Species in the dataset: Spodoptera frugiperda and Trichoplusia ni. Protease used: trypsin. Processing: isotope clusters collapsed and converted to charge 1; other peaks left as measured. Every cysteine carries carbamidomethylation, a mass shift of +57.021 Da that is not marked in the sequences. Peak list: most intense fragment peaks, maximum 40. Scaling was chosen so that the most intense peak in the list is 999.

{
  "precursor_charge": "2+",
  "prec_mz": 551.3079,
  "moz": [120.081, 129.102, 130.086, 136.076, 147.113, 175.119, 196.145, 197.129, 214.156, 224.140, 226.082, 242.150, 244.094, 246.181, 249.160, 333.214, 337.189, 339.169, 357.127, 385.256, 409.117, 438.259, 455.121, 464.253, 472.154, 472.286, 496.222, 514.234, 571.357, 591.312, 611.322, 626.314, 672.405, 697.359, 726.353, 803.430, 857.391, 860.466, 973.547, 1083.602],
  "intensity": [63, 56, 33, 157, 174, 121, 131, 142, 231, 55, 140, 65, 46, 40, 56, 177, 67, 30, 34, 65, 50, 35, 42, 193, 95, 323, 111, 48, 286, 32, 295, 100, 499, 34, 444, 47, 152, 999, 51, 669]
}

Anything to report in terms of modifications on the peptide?
No.

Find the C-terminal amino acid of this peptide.
R, that is, arginine.

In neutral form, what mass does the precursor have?
Taking the proton mass 1.00728 off the m/z and then multiplying by 2 gives 1100.601 Da.

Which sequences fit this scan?
1. QLGMTVSPLR, almost certain

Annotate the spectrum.
860.466 = y8, 672.405 = y6, 472.286 = y4, 571.357 = y5, 214.156 = a2, 175.119 = y1, 242.150 = b2, 385.256 = y3, 224.140 = b2-H2O, 973.547 = y9, 514.234 = b5-NH3

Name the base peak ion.
That's y8 at m/z 860.466, in other words the last 8 residues (GMTVSPLR), charge 1+.

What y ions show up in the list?
y1, y3, y4, y5, y6, y8 and y9.

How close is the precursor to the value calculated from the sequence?
Calculation gives m/z 551.3079, hence an error of 0.0 ppm.

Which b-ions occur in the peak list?
b2.